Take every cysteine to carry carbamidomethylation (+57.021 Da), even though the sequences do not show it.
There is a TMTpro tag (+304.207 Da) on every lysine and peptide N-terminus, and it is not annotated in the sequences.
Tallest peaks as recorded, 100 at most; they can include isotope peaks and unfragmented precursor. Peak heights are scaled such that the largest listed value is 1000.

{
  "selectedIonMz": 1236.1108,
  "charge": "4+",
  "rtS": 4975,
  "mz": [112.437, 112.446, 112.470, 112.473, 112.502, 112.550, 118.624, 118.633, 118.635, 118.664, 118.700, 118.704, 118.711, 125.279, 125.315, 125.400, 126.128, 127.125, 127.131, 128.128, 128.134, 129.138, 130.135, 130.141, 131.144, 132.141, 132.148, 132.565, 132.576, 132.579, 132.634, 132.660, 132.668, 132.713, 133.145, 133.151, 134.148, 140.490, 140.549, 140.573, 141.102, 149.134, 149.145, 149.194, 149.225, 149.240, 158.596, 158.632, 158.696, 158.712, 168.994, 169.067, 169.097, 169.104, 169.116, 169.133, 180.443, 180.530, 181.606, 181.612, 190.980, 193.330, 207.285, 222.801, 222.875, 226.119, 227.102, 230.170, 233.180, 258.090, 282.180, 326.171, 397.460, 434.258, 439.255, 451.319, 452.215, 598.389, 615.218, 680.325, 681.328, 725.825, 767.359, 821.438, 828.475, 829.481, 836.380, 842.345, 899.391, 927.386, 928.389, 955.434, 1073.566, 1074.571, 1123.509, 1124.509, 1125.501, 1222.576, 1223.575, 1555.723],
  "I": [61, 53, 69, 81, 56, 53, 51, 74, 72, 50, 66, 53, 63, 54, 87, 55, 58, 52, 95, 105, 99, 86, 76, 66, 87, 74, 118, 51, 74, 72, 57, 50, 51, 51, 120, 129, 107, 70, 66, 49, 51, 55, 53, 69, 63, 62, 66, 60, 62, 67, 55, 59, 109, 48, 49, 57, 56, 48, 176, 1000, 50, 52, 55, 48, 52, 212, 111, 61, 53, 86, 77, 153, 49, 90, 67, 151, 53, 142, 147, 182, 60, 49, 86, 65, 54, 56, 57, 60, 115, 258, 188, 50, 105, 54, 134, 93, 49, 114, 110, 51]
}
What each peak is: 451.319 -> y1 | 598.389 -> y2 | 828.475 -> y4 | 1073.566 -> y6 | 434.258 -> b1 | 680.325 -> b3 | 767.359 -> b4 | 927.386 -> b5 | 1123.509 -> b7 | 1222.576 -> b8 | 1555.723 -> b11 | 899.391 -> a5 | 126.128 -> tag reporter | 127.125 -> tag reporter | 127.131 -> tag reporter | 128.128 -> tag reporter | 128.134 -> tag reporter | 129.138 -> tag reporter | 130.135 -> tag reporter | 130.141 -> tag reporter | 131.144 -> tag reporter | 132.141 -> tag reporter | 132.148 -> tag reporter | 133.145 -> tag reporter | 133.151 -> tag reporter | 134.148 -> tag reporter | 681.328 -> b3+i | 829.481 -> y4+i | 928.389 -> b5+i | 1074.571 -> y6+i | 1124.509 -> b7+i | 1223.575 -> b8+i
Proposed peptide: EMDSCPVVGEFPCQNDINLSQAPALPQPEVIQNMTEFK
Chance of being right: 90%
Precursor error: +3.1 ppm | Explained intensity: 38% | Backbone bonds with an ion: 11 of 37 | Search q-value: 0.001 | Protein: Insulin-degrading enzyme (IDE, P14735) | Protein's organism: Homo sapiens | Observed mass: 4940.414 Da

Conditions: The sample was taken from Homo sapiens. Conditions of this sample: material: Merkel cell carcinoma cells. The protein sample was treated with trypsin for digestion. The mass spectrometer used was Orbitrap Eclipse, with HCD as the fragmentation method.